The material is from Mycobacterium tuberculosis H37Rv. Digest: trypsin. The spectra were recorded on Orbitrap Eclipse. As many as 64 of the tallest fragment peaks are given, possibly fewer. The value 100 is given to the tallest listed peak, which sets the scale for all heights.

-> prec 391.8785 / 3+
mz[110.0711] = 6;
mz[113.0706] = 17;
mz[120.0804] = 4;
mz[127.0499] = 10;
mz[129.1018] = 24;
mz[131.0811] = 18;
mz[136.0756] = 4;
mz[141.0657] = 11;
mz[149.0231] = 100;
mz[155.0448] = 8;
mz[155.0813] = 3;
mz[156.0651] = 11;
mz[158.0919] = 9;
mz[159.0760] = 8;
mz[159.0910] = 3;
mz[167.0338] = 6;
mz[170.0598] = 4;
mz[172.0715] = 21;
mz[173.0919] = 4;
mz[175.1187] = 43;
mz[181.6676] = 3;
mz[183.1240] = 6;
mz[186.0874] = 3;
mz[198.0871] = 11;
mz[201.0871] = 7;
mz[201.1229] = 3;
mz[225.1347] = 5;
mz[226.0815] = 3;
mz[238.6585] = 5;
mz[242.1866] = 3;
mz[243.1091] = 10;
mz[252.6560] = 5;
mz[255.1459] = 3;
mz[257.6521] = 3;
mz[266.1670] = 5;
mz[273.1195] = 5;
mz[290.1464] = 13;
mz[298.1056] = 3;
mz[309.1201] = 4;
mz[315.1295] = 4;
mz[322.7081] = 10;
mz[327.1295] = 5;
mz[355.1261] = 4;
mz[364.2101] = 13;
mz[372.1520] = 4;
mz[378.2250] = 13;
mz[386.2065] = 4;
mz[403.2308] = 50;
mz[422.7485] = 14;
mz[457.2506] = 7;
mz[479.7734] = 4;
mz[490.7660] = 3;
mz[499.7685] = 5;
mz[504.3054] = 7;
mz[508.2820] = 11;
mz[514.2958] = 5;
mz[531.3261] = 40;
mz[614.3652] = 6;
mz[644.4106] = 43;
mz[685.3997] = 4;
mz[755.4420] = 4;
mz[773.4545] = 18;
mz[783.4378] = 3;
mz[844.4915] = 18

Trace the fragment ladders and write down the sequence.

The precursor is at m/z 391.8785, its charge is 3+, and its neutral mass is 1172.614 Da.

y ladder, starting at 19.018 for water plus a proton, read from the C-terminus:
y1 175.1187: +156.1009 = R
y2 290.1464: +115.0277 = D
y3 403.2308: +113.0844 = L/I
y4 531.3261: +128.0953 = K
y5 644.4106: +113.0845 = L/I
y6 773.4545: +129.0439 = E
y7 844.4915: +71.0370 = A
Intact peptide (MH+) less the final y ion: 329.13 = a stretch of undetermined residues

Result: [gap 329.13]AELKLDR, incomplete where a mass is shown. L = Leu or Ile.

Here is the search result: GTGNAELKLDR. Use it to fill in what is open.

- GTGN: calculated 329.134, observed 329.13
The whole peptide comes to 1172.615 Da, against 1172.614 measured.

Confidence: confident
Peak assignments: 131.0811 a2, 141.0657 b2-H2O, 158.0919 y1-NH3, 159.0760 b2, 172.0715 GN internal, 173.0919 AE-CO internal, 175.1187 y1, 186.0874 NA internal, 198.0871 b3-H2O, 201.0871 AE internal, 242.1866 LK internal, 243.1091 GNA internal, 257.6521 y4-NH3^2, 266.1670 y4^2, 273.1195 y2-NH3, 290.1464 y2, 315.1295 NAE internal, 322.7081 y5^2, 372.1520 GNAE internal, 378.2250 y6-H2O^2, 386.2065 b8^2, 403.2308 y3, 422.7485 y7^2, 479.7734 y8^2, 499.7685 y9-NH3^2, 508.2820 y9^2, 514.2958 y4-NH3, 531.3261 y4, 644.4106 y5, 755.4420 y6-H2O, 773.4545 y6, 844.4915 y7